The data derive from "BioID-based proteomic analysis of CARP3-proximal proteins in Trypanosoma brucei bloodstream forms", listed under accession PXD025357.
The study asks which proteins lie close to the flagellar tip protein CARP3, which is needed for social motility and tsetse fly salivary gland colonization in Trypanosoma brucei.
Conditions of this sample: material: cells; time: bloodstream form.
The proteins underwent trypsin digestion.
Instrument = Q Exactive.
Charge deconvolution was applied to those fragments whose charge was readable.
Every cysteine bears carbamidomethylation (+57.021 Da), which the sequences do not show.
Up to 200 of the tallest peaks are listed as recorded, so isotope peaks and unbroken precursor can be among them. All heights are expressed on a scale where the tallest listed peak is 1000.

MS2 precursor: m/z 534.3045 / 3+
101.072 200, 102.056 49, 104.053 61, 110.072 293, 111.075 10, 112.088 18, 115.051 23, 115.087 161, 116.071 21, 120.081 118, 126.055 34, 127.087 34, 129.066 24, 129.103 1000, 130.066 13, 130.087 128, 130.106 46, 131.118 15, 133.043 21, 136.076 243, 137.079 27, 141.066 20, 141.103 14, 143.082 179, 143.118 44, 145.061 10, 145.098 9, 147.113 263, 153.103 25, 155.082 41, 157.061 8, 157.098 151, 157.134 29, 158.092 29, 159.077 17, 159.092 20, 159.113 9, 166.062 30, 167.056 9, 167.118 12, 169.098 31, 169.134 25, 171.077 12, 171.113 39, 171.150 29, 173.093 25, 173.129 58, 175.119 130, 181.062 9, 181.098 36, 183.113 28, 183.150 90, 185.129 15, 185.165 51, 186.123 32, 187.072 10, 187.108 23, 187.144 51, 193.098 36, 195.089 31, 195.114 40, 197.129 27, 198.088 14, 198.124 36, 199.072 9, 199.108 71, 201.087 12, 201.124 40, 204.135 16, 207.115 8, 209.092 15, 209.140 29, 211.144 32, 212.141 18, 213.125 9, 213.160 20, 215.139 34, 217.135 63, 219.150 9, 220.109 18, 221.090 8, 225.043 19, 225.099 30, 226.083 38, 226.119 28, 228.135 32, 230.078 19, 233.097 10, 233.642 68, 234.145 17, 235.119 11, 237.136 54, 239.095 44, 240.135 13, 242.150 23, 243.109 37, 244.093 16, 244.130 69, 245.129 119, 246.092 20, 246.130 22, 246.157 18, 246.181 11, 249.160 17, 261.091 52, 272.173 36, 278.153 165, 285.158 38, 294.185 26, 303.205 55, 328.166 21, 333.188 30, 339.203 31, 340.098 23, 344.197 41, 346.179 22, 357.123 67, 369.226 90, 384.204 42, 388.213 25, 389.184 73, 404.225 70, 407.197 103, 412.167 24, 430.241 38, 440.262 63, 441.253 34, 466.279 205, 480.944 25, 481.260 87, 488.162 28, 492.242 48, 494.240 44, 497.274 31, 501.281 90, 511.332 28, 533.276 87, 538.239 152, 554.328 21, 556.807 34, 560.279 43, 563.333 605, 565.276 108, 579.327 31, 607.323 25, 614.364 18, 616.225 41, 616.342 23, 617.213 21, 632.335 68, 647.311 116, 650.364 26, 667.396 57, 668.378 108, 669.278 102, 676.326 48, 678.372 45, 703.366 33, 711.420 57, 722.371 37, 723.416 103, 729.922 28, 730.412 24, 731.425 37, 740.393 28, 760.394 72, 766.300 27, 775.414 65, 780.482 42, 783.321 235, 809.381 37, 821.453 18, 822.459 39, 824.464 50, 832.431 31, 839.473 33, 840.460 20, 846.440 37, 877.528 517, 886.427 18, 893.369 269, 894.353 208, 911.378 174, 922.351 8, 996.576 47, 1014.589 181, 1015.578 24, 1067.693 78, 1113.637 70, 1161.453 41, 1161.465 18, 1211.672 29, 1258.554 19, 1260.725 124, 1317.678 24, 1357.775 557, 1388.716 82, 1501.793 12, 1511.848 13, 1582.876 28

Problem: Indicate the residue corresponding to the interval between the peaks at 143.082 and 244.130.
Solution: The gap equals 101.048 and corresponds to threonine (T), which has a residue mass of 101.048.

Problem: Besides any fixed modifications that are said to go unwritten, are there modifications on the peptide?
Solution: No reportable modification.

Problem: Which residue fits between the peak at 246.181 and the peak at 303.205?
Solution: A residue mass of 57.021, that of glycine (G), matches the observed gap of 57.024.

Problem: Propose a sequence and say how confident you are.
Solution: AATPFVHPLQVHGVK, probability 0.99

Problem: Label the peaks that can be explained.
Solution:
- imm. Q, 101.07
- imm. H, 110.07
- imm. H 13C, 111.08
- a2, 115.09
- imm. F, 120.08
- y1-H2O, 129.10
- y1-NH3, 130.09
- y1-H2O 13C, 130.11
- b2, 143.08
- y1, 147.11
- b3-H2O, 226.12
- b3, 244.13
- y2, 246.18
- y3, 303.21
- int TPF-H2O, 328.17
- int PLQ, 339.20
- int PFV, 344.20
- int TPF, 346.18
- int FVH, 384.20
- y4, 440.26
- int PFVH, 481.26
- y6-NH3, 650.36
- y6, 667.40
- b13++, 678.37
- y13++, 729.92
- y7, 780.48
- y8, 877.53
- y9, 1014.59
- y11, 1260.73
- y12, 1357.78
- y14-H2O, 1511.85

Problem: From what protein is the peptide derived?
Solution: Paraflagellar rod component, putative (Tb11.01.5100, Q382I7), residues 522 to 536.

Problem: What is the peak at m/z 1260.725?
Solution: The ion observed at m/z 1260.725 is y11. It represents the last 11 residues (FVHPLQVHGVK), charge 1+.

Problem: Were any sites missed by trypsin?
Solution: No, none.

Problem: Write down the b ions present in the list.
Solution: b2, b3 and b13.